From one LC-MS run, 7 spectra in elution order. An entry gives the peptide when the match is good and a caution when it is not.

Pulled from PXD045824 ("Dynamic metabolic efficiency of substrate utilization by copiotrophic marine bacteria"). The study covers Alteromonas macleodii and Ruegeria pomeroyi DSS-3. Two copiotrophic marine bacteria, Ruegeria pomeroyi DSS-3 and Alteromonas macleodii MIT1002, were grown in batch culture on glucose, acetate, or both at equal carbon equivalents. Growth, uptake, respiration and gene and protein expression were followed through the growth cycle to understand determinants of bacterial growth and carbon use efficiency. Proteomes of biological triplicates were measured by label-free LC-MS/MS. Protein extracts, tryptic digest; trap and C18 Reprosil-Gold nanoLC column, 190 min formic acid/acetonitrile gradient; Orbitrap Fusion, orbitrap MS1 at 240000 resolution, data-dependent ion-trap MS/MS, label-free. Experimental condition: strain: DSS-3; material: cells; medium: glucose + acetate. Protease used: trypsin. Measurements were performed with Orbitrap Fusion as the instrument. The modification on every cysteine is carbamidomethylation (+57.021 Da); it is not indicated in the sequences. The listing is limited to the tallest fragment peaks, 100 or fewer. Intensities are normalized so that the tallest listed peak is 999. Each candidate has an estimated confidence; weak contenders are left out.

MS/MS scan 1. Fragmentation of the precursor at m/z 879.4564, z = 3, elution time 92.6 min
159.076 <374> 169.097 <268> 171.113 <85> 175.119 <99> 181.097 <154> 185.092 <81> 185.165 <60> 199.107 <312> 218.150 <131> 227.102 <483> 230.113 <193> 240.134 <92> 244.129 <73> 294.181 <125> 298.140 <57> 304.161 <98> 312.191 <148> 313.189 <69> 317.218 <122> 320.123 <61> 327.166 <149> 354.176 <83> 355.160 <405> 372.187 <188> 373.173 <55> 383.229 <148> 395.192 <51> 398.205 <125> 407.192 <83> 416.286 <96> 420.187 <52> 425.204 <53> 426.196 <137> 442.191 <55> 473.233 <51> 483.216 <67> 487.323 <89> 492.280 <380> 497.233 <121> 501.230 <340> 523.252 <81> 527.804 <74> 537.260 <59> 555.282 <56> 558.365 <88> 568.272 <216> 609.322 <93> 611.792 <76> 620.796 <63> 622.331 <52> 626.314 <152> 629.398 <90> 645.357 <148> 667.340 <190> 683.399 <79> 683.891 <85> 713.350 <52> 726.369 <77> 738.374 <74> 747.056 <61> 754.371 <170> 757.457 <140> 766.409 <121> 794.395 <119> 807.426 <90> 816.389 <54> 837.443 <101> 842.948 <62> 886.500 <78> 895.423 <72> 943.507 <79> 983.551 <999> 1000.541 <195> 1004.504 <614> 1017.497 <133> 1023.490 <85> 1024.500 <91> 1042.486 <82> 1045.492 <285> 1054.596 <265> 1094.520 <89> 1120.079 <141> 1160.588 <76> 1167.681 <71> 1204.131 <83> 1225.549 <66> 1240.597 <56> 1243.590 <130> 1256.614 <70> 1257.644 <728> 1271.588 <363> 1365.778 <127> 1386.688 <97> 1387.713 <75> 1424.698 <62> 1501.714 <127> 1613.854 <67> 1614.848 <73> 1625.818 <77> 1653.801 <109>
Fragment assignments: y2 at 218.15 | y3 at 317.22 | y4 at 416.29 | y5 at 487.32 | y6 at 558.37 | y7 at 629.40 | y8 at 757.46 | y9 at 886.50 | y10 at 983.55 | y10²⁺ at 492.28 | y11 at 1054.60 | y11²⁺ at 527.80 | y12 at 1167.68 | y14 at 1365.78 | y14²⁺ at 683.40 | y16 at 1613.85 | y16²⁺ at 807.43 | y17²⁺ at 842.95 | y22²⁺ at 1120.08 | y24²⁺ at 1204.13 | b2 at 159.08 | b3 at 230.11 | b4 at 327.17 | b5 at 398.21 | b13 at 1271.59 | b17 at 1653.80 | a13 at 1243.59 | a17 at 1625.82 | internal AAP at 240.13 | internal PTL-H2O at 294.18 | internal APE at 298.14 | internal PTL at 312.19 | internal AAAV at 313.19 | internal APE[+21.9819] at 320.12 | internal PEQ at 355.16 | internal PTLA at 383.23 | internal PAPE at 395.19 | internal APEQ at 426.20 | internal PEQS at 442.19 | internal PEQAA at 497.23 | internal PAPEQ at 523.25 | internal PEQSL at 555.28 | internal PEQAAA at 568.27 | internal PTLAPE at 609.32 | internal PEQSLA at 626.31 | y16+i at 1614.85
Ranking:
#1 SAAPAPEQSLAPEPTLAPEQAAAVVAK, carrying a sodium ion in place of a proton (+21.982 Da) at an undetermined site: good
Taxon: Ruegeria pomeroyi

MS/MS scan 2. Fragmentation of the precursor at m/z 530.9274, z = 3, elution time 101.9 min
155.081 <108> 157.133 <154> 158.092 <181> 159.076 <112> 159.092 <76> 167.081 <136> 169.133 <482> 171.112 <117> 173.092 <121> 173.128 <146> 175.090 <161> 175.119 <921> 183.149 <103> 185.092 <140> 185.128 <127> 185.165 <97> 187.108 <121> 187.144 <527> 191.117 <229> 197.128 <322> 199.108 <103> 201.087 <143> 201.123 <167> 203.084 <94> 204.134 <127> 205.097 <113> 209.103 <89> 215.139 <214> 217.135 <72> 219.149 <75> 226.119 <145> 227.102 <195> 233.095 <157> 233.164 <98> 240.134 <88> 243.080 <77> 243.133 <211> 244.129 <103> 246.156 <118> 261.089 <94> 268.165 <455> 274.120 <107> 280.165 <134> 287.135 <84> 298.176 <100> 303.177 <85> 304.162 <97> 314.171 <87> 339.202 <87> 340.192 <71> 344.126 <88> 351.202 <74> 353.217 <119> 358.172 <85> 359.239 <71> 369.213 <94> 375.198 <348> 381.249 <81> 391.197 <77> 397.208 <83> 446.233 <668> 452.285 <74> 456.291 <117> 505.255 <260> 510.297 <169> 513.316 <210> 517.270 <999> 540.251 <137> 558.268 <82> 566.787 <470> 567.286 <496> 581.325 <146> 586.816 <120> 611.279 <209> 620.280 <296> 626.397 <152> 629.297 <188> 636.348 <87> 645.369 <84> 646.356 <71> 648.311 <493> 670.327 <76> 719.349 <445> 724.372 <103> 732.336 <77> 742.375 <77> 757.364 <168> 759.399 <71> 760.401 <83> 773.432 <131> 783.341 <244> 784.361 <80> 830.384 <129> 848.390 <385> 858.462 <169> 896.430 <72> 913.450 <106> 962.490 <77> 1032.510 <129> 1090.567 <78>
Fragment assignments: y1 at 175.12 | y2 at 304.16 | y3 at 375.20 | y4 at 446.23 | y5 at 517.27 | y6 at 648.31 | y7 at 719.35 | y8 at 848.39 | y10 at 1032.51 | b2 at 261.09 | b6 at 629.30 | b7 at 742.38 | y1-NH3 at 158.09 | y2-NH3 at 287.14 | y3-NH3 at 358.17 | y8-H2O at 830.38 | b2-H2O at 243.08 | b3-H2O at 344.13 | b5-H2O at 540.25 | b6-H2O at 611.28 | b7-H2O at 724.37 | a2 at 233.10 | internal PVA at 268.17 | internal AMA at 274.12 | internal TPV-H2O at 280.17 | internal TPV at 298.18 | internal AIE at 314.17 | internal TPVA at 369.21 | internal PVAI at 381.25 | internal PVAIEA at 581.33
Ranking:
#1 EMTPVAIEAMAAAER as its M+1 isotope: firm
Mods: none
Elemental formula: C66H112N18O23S2
Taxon: Ruegeria pomeroyi

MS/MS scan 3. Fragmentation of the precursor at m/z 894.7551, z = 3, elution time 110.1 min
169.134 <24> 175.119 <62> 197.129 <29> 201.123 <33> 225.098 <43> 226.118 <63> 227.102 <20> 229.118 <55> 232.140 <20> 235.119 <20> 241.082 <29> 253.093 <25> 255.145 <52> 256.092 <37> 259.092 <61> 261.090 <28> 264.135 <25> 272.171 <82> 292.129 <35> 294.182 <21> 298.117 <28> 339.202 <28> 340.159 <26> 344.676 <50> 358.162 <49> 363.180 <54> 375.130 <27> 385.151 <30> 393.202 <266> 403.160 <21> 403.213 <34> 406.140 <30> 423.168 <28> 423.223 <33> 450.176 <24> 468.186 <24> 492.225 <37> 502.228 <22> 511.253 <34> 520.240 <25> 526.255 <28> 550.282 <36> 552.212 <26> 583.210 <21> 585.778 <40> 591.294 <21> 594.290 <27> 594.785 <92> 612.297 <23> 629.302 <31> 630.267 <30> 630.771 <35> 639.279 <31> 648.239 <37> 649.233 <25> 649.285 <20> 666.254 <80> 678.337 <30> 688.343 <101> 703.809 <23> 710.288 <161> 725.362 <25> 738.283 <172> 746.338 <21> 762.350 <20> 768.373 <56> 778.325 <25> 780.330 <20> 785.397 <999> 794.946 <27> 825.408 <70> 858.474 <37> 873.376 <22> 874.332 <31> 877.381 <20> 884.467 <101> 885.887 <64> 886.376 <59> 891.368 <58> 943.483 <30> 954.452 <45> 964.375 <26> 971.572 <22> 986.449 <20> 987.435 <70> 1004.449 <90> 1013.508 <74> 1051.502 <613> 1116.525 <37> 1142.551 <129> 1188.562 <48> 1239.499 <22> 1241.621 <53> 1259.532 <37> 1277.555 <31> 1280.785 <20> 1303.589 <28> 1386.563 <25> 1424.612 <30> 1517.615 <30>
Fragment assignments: y1 at 175.12 | y2 at 232.14 | y3 at 363.18 | y4 at 492.23 | y5 at 591.29 | y6 at 688.34 | y6²⁺ at 344.68 | y7 at 785.40 | y7²⁺ at 393.20 | y8 at 884.47 | y9 at 1013.51 | y10 at 1142.55 | y11 at 1241.62 | b2 at 292.13 | b3 at 423.17 | b4 at 552.21 | b5 at 666.25 | y7-NH3 at 768.37 | b3-NH3 at 406.14 | b5-H2O at 648.24 | b5-NH3 at 649.23 | a2 at 264.14 | internal VPP at 294.18 | internal VEE at 358.16 | internal MEN at 375.13 | internal EVPP at 423.22
Ranking:
#1 QYMENP[+15.9949]QIGDTFVEEVPPVEMGR as its M+1 isotope: good
Mods: oxidation on P6
Elemental formula: C116H177N29O40S2
Taxon: Ruegeria pomeroyi

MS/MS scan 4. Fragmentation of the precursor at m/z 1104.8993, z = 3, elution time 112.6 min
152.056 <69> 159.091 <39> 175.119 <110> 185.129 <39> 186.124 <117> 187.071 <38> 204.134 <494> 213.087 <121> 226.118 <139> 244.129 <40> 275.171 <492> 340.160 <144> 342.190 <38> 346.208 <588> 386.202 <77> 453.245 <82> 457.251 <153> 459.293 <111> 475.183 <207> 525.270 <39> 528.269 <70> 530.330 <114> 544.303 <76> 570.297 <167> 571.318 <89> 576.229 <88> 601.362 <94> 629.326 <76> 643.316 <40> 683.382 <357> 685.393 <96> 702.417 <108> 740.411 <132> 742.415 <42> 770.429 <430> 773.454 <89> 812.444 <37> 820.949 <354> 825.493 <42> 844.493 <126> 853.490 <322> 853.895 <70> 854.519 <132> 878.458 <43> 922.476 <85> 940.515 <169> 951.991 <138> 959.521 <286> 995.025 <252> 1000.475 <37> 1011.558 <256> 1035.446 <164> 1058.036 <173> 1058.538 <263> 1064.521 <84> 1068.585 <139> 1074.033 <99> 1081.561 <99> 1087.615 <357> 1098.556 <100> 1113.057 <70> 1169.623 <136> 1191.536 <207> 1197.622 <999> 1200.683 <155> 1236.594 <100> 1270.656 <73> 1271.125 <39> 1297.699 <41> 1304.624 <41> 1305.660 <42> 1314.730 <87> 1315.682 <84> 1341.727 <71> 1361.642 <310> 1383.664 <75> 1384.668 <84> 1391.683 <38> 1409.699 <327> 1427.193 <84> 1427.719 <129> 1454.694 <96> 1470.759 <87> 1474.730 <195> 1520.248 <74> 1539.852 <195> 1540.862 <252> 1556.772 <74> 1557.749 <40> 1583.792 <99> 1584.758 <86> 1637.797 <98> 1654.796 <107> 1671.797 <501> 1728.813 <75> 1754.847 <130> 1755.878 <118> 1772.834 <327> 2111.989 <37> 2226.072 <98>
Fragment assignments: y2 at 204.13 | y3 at 275.17 | y4 at 346.21 | y5 at 459.29 | y6 at 530.33 | y7 at 601.36 | y8 at 702.42 | y9 at 773.45 | y10 at 844.49 | y11 at 959.52 | y12 at 1087.62 | y12²⁺ at 544.30 | y13 at 1200.68 | y14 at 1314.73 | y16 at 1539.85 | y16²⁺ at 770.43 | y17²⁺ at 820.95 | y18²⁺ at 878.46 | y19²⁺ at 951.99 | y21²⁺ at 1058.04 | b4 at 342.19 | b6 at 570.30 | b7 at 683.38 | b8 at 740.41 | b9 at 853.49 | b10 at 940.52 | b11 at 1011.56 | b12 at 1068.59 | b13 at 1197.62 | b15 at 1409.70 | b16 at 1556.77 | b17 at 1671.80 | b18 at 1772.83 | b21 at 2111.99 | b22²⁺ at 1113.06 | b26²⁺ at 1305.66 | b28²⁺ at 1391.68 | b29²⁺ at 1427.19 | y2-H2O at 186.12 | y8-NH3 at 685.39 | y14-NH3 at 1297.70 | y17-NH3²⁺ at 812.44 | y22-H2O at 2226.07 | y32-NH3²⁺ at 1583.79 | b17-NH3 at 1654.80 | b18-H2O at 1754.85 | b30-H2O²⁺ at 1474.73 | a9 at 825.49 | a13 at 1169.62 | p-H2O³⁺ at 1098.56 | internal AI at 185.13 | internal GE at 187.07 | internal PD at 213.09 | internal PQ at 226.12 | internal KD at 244.13 | internal PQN at 340.16 | internal KDAA at 386.20 | internal PQNI at 453.25 | internal PDFD at 475.18 | internal PDFDT at 576.23 | y21²⁺+i at 1058.54 | y16+i at 1540.86
Ranking:
#1 AGGRDIIGLSAGEPDFDTPQNIKDAATAAIAAGK as its M+1 isotope: firm
Mods: none
Elemental formula: C142H231N41O50
Taxon: Ruegeria pomeroyi

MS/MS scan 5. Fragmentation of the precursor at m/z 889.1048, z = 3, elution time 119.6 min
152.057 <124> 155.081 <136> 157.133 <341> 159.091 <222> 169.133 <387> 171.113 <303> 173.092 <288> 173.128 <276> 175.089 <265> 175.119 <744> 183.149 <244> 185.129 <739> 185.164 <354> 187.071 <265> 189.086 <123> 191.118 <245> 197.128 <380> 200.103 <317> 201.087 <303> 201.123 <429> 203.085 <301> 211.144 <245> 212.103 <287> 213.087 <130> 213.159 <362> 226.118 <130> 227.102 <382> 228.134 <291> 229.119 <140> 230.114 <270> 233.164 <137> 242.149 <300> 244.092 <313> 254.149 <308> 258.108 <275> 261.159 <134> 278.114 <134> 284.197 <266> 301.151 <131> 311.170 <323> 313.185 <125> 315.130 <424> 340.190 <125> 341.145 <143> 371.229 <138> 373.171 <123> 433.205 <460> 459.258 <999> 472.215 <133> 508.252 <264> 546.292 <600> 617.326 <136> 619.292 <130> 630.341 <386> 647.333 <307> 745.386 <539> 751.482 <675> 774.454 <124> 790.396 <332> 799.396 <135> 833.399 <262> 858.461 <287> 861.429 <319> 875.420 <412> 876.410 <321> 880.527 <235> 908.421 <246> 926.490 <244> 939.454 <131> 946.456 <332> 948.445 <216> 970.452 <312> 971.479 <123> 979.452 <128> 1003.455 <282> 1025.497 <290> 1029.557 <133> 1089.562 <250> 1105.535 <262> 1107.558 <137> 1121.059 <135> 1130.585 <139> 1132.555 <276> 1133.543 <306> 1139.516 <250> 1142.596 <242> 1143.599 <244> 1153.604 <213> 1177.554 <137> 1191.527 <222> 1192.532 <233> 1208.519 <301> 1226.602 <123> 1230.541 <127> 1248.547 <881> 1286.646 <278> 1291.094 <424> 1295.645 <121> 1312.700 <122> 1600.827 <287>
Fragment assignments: y5 at 459.26 | y6 at 546.29 | y7 at 647.33 | y9 at 948.45 | y12 at 1191.53 | y13 at 1248.55 | b2 at 185.13 | b3 at 284.20 | b4 at 371.23 | b17 at 1600.83 | y4-NH3²⁺ at 173.09 | y13-H2O at 1230.54 | a2 at 157.13 | internal PGG at 212.10 | internal IGG at 228.13 | internal AIG at 242.15 | internal GAD at 244.09 | internal AEG at 258.11 | imm. W at 159.09 | y12+i at 1192.53
Ranking:
#1 IAVSLAEGTKM[+15.9949]NAIGGADDWTSPGGTK as its M+2 isotope: good
#2 IAVSLAEGTKM[+15.9949]N[+0.9840]AIGGADDWTSPGGTK as its M+1 isotope: speculative
Either deamidation, or the instrument picked a heavier isotope.
Mods: oxidation on M11
Elemental formula: C113H183N31O41S
Taxon: Ruegeria pomeroyi

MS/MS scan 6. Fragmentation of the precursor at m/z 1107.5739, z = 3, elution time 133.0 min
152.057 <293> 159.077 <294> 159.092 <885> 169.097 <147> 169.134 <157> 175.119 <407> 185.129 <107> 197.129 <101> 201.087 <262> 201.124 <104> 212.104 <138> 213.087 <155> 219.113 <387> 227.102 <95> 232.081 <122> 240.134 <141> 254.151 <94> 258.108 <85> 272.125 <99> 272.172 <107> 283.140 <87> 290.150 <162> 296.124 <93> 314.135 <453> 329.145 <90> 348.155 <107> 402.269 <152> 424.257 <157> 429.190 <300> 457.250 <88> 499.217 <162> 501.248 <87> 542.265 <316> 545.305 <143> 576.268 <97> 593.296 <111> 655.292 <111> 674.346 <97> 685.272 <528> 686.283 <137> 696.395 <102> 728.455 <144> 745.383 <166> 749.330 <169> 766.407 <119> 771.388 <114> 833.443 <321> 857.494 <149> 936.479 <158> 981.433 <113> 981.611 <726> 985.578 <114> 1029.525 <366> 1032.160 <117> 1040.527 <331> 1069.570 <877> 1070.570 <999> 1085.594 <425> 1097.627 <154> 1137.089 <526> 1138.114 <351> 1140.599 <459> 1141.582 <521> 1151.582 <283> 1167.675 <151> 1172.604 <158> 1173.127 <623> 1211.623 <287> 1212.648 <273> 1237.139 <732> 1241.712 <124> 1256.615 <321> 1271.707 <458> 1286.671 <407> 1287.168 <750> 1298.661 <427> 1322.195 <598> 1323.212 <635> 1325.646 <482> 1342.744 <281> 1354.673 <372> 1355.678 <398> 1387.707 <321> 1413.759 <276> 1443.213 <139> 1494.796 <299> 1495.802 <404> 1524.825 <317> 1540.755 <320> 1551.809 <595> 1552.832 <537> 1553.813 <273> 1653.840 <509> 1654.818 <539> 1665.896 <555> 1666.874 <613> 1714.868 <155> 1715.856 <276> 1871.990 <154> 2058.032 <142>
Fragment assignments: y4 at 402.27 | y10 at 981.61 | y12 at 1167.68 | y17 at 1665.90 | y17²⁺ at 833.44 | b3 at 429.19 | b4 at 542.27 | b9 at 1040.53 | b10 at 1141.58 | b13 at 1354.67 | b14 at 1540.76 | b15 at 1653.84 | y2-NH3 at 201.12 | y16-NH3 at 1551.81 | y27-H2O²⁺ at 1323.21 | internal DGV at 272.13 | internal PAN at 283.14 | internal PTD-H2O at 296.12 | internal PTD at 314.14 | internal PTDGQ at 499.22 | imm. W at 159.09 | b13+i at 1355.68
Ranking:
#1 YQHINLDGVTGGVWLPTDGQADPANIALALAK as its M+2 isotope: fair
#2 YQHINLDGVTGGVWLPTDGQ[+0.9840]ADPANIALALAK as its M+1 isotope: speculative
Either deamidation, or the instrument picked a heavier isotope.
Taxon: Ruegeria pomeroyi

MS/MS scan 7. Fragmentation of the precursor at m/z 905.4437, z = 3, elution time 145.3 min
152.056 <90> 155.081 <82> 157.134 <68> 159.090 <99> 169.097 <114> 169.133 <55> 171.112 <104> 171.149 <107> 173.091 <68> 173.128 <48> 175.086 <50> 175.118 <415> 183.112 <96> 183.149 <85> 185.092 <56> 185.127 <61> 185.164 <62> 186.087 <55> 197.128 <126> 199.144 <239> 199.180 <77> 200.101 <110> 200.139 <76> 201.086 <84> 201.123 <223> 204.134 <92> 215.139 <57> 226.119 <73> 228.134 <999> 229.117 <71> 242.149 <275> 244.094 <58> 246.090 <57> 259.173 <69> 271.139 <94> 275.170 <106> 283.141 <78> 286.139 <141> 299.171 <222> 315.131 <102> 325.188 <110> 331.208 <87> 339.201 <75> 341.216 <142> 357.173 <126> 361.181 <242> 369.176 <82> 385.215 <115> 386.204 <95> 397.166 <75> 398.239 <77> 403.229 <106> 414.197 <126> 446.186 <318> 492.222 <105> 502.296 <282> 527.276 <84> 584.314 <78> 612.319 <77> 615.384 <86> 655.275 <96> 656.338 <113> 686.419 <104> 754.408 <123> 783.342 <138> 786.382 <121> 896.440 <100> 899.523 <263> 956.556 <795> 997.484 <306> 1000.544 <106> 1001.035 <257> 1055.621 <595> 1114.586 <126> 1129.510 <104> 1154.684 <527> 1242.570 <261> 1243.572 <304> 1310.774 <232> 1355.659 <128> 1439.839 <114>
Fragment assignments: y1 at 175.12 | y3 at 361.18 | y4 at 492.22 | y5 at 655.28 | y6 at 783.34 | y7 at 896.44 | y8 at 997.48 | y10 at 1242.57 | y11 at 1355.66 | y23²⁺ at 1243.57 | b2 at 228.13 | b3 at 341.22 | a2 at 200.14 | internal GAA at 200.10 | internal LGA at 242.15 | internal AAQ at 271.14 | internal NIA at 299.17 | internal NIAS at 386.20
Ranking:
#1 LNIASCSLGAAQTALNMTLQYMGER as its M+1 isotope: good
Mods: only the fixed ones
Elemental formula: C113H189N33O38S3
Taxon: Ruegeria pomeroyi